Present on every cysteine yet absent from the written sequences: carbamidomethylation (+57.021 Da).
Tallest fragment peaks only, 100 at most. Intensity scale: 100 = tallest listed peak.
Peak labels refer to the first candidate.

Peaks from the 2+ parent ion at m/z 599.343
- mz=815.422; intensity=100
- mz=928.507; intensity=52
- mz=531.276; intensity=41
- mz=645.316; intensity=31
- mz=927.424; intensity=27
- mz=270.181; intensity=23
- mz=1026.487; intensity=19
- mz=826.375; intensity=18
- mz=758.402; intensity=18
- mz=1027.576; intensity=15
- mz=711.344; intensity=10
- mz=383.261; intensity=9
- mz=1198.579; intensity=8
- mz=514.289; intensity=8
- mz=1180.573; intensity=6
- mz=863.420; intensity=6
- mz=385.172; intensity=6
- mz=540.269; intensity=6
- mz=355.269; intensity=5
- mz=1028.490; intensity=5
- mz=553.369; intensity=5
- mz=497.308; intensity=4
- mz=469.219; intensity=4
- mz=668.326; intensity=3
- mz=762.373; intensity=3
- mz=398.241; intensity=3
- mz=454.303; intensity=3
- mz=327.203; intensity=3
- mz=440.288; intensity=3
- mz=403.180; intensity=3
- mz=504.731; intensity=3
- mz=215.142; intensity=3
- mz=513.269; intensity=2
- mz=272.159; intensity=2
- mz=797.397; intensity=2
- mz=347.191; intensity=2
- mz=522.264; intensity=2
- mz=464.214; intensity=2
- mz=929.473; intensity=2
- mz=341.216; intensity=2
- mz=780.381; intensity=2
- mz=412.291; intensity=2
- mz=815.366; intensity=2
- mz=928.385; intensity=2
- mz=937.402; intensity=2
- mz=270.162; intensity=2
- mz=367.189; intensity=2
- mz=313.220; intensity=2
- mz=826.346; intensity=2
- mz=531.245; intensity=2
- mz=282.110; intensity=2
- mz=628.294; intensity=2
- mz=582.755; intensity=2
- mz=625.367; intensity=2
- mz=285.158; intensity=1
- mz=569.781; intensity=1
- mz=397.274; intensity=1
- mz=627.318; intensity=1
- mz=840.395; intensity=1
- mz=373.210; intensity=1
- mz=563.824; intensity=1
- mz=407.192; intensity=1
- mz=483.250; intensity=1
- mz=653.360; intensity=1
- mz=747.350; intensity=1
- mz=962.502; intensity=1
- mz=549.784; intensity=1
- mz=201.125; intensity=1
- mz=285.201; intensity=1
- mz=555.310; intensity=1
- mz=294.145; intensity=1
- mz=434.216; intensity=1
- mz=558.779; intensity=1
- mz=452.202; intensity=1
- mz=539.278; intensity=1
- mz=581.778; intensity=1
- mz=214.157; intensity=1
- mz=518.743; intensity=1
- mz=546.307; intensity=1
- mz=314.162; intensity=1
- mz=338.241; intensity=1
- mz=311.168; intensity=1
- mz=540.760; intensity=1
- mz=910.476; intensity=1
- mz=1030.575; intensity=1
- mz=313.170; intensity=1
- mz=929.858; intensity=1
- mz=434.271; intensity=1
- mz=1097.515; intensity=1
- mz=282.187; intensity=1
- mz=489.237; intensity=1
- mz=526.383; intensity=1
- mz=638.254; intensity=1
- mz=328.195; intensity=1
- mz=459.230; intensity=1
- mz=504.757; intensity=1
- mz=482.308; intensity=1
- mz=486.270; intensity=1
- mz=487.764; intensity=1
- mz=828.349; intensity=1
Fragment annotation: b3 at 270.181, y3 at 347.191, a4 at 355.269, b4 at 383.261, internal PSAE at 385.172, internal LGLN at 398.241, a5 at 412.291, b5 at 440.288, y5-H2O at 513.269, y10²⁺ at 514.289, y5 at 531.276, b6 at 553.369, y11-NH3²⁺ at 555.310, y11²⁺ at 563.824, y6-NH3 at 628.294, y6 at 645.316, y7 at 758.402, y8 at 815.422, y9 at 928.507, y10 at 1027.576
Rank 1: AVVLGLNPSAEK (prob. 0.99)
PTMs: none | Elemental formula: C53H92N14O17 | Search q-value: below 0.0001 | Order not shown by the fragments: P8-S9, A10-K12
Likely also present: TAVTDIEM(+15.99)FR (2+, m/z 599.79): b3 at 272.159, y3 at 469.219, y5 at 711.344, y6 at 826.375, y7 at 927.424, y8 at 1026.487

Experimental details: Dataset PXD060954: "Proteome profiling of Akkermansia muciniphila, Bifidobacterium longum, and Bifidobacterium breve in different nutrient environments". The sample analysed here came from Akkermansia muciniphila ATCC BAA-835. Experimental condition: strain: ATCC BAA-835; treatment: monoculture; medium: BHI base medium; material: cell pellet; time: 24 h. Cleavage enzyme: trypsin. Spectra were acquired on timsTOF Pro.